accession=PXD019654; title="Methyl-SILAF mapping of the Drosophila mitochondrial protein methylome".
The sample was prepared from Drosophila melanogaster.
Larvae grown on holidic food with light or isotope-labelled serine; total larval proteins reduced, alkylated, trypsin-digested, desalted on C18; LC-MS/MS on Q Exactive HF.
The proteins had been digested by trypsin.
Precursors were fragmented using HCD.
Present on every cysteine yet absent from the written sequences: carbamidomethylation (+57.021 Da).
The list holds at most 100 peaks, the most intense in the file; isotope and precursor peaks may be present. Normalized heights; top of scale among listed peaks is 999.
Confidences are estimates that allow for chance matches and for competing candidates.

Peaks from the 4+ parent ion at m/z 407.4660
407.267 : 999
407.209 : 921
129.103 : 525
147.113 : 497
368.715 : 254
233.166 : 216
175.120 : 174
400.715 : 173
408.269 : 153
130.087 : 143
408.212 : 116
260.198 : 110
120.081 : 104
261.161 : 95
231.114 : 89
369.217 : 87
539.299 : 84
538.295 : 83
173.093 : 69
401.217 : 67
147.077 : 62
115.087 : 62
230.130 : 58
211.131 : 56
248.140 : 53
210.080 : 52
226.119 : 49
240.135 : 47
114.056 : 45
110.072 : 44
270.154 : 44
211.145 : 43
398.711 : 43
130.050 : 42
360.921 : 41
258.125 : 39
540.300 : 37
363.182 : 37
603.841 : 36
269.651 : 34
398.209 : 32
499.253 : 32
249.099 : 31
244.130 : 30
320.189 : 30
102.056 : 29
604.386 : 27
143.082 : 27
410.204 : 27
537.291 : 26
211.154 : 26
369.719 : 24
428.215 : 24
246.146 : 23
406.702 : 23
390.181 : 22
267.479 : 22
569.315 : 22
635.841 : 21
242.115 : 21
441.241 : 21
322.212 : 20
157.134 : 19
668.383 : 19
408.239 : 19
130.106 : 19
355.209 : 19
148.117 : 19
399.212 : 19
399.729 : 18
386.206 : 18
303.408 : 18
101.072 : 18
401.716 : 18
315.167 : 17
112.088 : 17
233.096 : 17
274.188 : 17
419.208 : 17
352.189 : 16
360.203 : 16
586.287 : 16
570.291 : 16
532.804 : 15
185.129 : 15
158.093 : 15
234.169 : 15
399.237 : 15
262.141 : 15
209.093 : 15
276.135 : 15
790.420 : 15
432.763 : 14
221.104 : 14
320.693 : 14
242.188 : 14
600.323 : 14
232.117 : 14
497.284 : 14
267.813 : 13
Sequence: [Acetyl]-ADKAAAEKPAGRPM[Oxidation]R (fairly high)
Elemental formula: C67H115N23O22S
Calculated mass: 1625.8308 Da
Error: +2.5 ppm
Share of listed intensity explained: 17%
Bond coverage: 9 of 14
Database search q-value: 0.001
Protein: Reduction of Rh1, isoform A (roh, Q0E8X7)
Measured neutral mass: 1625.835 Da
Peak labels: 175.12 y1, 419.21 y3, 352.19 y6²⁺, 400.72 y7²⁺, 267.48 y7³⁺, 600.32 y11²⁺, 635.84 y12²⁺, 114.06 b1, 428.22 b4, 499.25 b5, 570.29 b6, 158.09 y1-NH3, 355.21 y3-CH4SO, 320.19 y6-CH4SO²⁺, 368.72 y7-CH4SO²⁺, 603.84 y12-CH4SO²⁺, 410.20 b4-H2O, 102.06 immonium E, 112.09 immonium R-NH3, 267.81 y7³⁺ isotope, 320.69 y6-CH4SO²⁺ isotope, 369.22 y7-CH4SO²⁺ isotope, 369.72 y7-CH4SO²⁺ 2nd isotope, 401.22 y7²⁺ isotope, 401.72 y7²⁺ 2nd isotope